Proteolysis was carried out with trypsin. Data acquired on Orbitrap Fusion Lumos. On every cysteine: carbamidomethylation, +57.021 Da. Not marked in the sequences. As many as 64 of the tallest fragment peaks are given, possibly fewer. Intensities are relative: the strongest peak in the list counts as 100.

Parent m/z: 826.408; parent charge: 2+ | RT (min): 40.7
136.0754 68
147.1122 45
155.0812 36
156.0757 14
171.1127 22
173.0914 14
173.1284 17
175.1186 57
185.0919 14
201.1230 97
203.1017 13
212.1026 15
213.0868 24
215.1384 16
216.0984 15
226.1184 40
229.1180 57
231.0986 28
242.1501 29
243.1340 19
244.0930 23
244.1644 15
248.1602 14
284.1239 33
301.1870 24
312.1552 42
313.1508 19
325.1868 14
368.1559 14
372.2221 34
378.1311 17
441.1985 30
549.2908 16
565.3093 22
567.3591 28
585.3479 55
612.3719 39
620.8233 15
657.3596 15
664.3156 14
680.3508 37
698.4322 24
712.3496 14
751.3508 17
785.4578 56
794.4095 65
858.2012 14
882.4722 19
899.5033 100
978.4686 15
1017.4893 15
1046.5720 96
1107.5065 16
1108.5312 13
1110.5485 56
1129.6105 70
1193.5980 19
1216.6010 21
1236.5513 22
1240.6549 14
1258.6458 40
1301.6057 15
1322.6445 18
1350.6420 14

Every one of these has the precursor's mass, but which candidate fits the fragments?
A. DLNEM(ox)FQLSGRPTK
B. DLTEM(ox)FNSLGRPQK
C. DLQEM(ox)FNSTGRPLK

B - DLTEM(ox)FNSLGRPQK. Matches (b and y ions) = 4 for A, 11 for B and 3 for C.

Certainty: almost certain
Matched peaks: 147.1122 y1; 201.1230 a2; 229.1180 b2; 312.1552 b3-H2O; 372.2221 y3; 378.1311 TEM(ox) internal; 441.1985 b4-H2O; 585.3479 y5; 680.3508 y12-CH4SO++; 698.4322 y6; 712.3496 y12++; 785.4578 y7; 794.4095 parent-CH4SO++; 882.4722 y8-NH3; 899.5033 y8; 1046.5720 y9; 1129.6105 y10-CH4SO; 1193.5980 y10; 1258.6458 y11-CH4SO; 1322.6445 y11